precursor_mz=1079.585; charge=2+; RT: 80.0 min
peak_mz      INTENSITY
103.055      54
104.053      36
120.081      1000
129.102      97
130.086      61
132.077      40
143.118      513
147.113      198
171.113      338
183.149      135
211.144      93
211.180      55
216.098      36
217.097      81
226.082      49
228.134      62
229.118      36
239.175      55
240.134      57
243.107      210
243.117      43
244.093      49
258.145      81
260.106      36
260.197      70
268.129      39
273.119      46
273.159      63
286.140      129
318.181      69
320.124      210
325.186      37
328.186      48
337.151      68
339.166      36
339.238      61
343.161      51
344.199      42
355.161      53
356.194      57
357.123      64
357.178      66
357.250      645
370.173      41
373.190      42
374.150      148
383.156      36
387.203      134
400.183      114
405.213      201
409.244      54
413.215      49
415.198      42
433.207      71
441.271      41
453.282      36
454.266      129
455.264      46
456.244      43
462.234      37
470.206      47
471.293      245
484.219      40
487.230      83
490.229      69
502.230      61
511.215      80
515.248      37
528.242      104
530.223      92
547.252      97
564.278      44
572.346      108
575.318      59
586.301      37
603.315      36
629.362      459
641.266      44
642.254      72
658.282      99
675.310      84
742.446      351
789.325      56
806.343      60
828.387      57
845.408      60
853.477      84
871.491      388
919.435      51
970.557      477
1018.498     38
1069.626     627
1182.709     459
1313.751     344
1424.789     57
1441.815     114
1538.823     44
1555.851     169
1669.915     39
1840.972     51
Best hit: AVFN[+0.9840]GLNQMIVVELGTNPLK, probability 99%
Share of listed intensity explained: 79%
Bond coverage: 18 of 19
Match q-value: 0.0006
Protein: Decorin (DCN, O46542)
Position in protein: 169-188
Residues the ladder does not order: A1-V2
Identified fragments: 104.05 is M immonium, 120.08 is F immonium, 129.10 is y1-18, 130.09 is y1-17, 143.12 is a2, 147.11 is y1, 171.11 is b2, 183.15 is int(PL-28), 211.14 is int(PL), 216.10 is int(TN), 228.13 is int(LN), 229.12 is int(VE), 243.11 is int(NQ), 260.11 is int(QM), 260.20 is y2, 273.12 is int(GTN), 286.14 is int(N[+0.9840]GL), 318.18 is b3, 320.12 is int(FN[+0.9840]G), 325.19 is int(NPL), 328.19 is int(VVE), 339.24 is y3-18, 344.20 is int(MIV), 356.19 is int(LNQ), 357.25 is y3, 370.17 is int(GTNP), 373.19 is int(QMI), 374.15 is int(NQM), 400.18 is int(N[+0.9840]GLN), 405.21 is a4, 413.22 is int(GLNQ), 415.20 is b4-18, 433.21 is b4, 441.27 is int(IVVE), 453.28 is y4-18, 454.27 is y4-17, 462.23 is a5, 471.29 is y4, 487.23 is int(LNQM), 490.23 is b5, 572.35 is y5, 575.32 is a6, 603.32 is b6, 629.36 is y6, 742.45 is y7, 828.39 is b8-17, 845.41 is b8, 853.48 is y8-18, 871.49 is y8, 970.56 is y9, 1069.63 is y10, 1182.71 is y11, 1313.75 is y12, 1424.79 is y13-17, 1441.82 is y13, 1538.82 is y14-17, 1555.85 is y14, 1840.97 is y17

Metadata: This sample is of Equus caballus origin. Sample details: material: synovial fluid; extract: ProteoMiner depleted. The protease here was trypsin. MS used: Q Exactive.